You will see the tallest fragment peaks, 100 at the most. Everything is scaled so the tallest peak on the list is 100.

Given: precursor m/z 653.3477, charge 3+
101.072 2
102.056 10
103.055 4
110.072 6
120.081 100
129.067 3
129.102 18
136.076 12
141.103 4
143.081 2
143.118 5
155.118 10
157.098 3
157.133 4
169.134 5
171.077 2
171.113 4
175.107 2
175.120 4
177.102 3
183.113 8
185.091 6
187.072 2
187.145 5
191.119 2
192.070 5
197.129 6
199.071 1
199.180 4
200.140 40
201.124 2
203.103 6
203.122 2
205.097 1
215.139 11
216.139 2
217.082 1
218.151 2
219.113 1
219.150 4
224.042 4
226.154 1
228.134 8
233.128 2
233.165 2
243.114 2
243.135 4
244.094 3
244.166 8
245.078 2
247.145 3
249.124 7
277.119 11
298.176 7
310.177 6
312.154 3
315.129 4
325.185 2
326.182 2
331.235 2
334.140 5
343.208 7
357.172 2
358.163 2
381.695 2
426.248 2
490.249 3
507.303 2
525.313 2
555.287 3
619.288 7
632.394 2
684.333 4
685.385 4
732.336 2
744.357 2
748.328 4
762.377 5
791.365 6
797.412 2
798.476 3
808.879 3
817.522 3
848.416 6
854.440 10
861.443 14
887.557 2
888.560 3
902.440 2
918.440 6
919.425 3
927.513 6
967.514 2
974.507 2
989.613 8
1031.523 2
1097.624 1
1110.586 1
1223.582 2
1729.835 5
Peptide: SKQDLLLEIGLEEM[Oxidation]PAR
P(correct): 90%
Mods: oxidation on M14
Molecular formula: C84H144N22O29S
Precursor error: +1.1 ppm
Matched intensity: 16%
Cleavages seen: 10 of 16
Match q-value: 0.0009
Organism: Bacillus subtilis
Neutral mass: 1957.021 Da
Order not fixed by the main ion series: S1-L6, P15-A16
Peaks accounted for: 101.07 imm. Q; 102.06 imm. E; 175.12 y1; 326.18 b3-H2O; 343.21 y3; 426.25 y4-CH4SO; 490.25 y4; 555.29 b5-NH3; 619.29 y5; 684.33 y6-CH4SO; 685.39 b6; 748.33 y6; 797.41 y7-CH4SO; 798.48 b7; 848.42 b15-NH3^2; 854.44 y8-CH4SO; 918.44 y8; 927.51 b8; 1031.52 y9; 1097.62 b10

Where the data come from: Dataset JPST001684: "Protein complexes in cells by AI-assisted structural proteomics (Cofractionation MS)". The sample under study is from Bacillus subtilis subsp. subtilis str. 168. Conditions of this sample: strain: 168. The digest was prepared with trypsin. For these measurements the instrument was Q Exactive.